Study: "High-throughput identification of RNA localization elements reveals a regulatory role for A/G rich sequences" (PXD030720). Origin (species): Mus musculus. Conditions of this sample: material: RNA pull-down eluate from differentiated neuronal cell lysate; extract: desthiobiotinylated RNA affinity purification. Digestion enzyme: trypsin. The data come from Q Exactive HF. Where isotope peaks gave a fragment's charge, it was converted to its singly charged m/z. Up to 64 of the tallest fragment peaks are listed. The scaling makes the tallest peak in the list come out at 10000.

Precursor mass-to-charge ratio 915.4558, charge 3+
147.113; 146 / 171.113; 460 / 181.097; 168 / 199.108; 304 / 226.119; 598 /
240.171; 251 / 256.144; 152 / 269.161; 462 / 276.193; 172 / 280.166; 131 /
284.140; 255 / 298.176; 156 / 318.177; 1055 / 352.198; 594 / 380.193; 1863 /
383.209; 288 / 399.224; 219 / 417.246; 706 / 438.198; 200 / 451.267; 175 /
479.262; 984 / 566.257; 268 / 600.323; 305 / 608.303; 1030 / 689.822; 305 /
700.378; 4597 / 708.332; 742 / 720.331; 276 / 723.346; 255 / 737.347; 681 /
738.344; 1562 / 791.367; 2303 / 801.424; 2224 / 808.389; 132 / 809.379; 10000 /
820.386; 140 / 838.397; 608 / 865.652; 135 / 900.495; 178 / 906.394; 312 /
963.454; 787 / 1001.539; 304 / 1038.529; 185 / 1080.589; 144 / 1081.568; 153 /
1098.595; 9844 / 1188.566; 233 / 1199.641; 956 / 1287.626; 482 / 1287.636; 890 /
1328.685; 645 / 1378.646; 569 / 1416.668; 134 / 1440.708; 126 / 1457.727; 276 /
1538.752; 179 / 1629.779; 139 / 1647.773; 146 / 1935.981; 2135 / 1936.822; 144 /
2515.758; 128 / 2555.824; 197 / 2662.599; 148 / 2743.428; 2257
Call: TPPDQQAAPGPQVEETPTVTPWVGNK [confident]
Modifications: none
Formula: C121H186N32O41
Monoisotopic mass: 2743.3453 Da
Error: +0.1 ppm
Cleavages seen: 16 of 25
Stretches of unproven order: T1-P2, P3-A7, P9-G10, P11-Q12, P21-W22, G24-N25
Ions assigned: 809.379 -> b_8+; 1098.595 -> y_10+; 700.378 -> y_6+; 791.367 -> b_8-H2O+; 801.424 -> y_7+; 1935.981 -> y_18+; 380.193 -> internal PGPQ; 738.344 -> b_7+; 318.177 -> y_3+; 608.303 -> internal PGPQVE; 479.262 -> internal PGPQV; 1199.641 -> y_11+; 1287.636 -> b_13+; 963.454 -> b_10+; 417.246 -> y_4+; 1328.685 -> y_12+; 226.119 -> internal PQ; 171.113 -> a_2+; 600.323 -> y_11++; 1001.539 -> y_9+; 199.108 -> b_2+; 383.209 -> internal PWV; 1457.727 -> y_13+; 720.331 -> b_7-H2O+; 566.257 -> internal PPDQQ; 284.140 -> internal PW; 1188.566 -> b_12+; 399.224 -> internal TPTV; 438.198 -> internal PPDQ; 900.495 -> y_8+; 181.097 -> b_2-H2O+; 298.176 -> internal PTV; 1081.568 -> y_10-NH3+; 256.144 -> internal PW-CO; 147.113 -> y_1+; 1080.589 -> y_10-H2O+; 1416.668 -> b_14+; 280.166 -> internal PTV-H2O; 1440.708 -> y_13-NH3+